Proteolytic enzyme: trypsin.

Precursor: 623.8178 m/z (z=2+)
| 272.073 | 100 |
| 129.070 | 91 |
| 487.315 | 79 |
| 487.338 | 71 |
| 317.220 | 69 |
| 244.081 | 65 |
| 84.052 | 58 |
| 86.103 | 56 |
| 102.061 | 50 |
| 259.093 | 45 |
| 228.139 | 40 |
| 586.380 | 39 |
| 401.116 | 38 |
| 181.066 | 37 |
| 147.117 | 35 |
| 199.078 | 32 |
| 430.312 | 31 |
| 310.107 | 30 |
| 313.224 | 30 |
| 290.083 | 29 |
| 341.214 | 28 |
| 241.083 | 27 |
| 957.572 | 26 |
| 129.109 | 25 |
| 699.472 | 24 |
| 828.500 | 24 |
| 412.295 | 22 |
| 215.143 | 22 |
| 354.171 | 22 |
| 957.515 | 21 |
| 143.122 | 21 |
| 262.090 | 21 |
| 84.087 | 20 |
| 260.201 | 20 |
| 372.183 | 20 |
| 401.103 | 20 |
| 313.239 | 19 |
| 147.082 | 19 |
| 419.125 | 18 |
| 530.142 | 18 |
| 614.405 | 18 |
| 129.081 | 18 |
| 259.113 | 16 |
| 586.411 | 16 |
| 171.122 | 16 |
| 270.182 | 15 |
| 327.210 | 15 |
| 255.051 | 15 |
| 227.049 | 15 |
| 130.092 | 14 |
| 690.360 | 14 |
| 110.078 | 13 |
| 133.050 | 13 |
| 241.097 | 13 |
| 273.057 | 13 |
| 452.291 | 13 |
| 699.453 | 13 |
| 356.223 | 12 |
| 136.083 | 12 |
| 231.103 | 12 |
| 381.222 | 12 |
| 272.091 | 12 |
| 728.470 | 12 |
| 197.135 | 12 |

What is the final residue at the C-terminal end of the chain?
K = lysine.

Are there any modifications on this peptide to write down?
Yes, report carbamidomethylation on C2.

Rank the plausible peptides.
EC[Carbamidomethyl]EELVGLGIK
Assignment confidence: very high

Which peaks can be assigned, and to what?
272.073: b2-H2O, 487.315: y5, 317.220: y3, 228.139: internal GLG, 586.380: y6, 401.116: b3-H2O, 147.117: y1, 430.312: y4, 290.083: b2, 957.572: y9, 699.472: y7, 828.500: y8, 412.295: y4-H2O, 354.171: internal EEL-H2O, 262.090: a2, 260.201: y2, 372.183: internal EEL, 419.125: b3, 530.142: b4-H2O, 270.182: internal LVG, 327.210: internal VGLG, 130.092: y1-NH3

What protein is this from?
Delta-aminolevulinic acid dehydratase (hemB, Q9ZMR8, Helicobacter pylori), residues 62 to 72.

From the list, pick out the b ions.
b2 and b3.

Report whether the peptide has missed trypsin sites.
None present.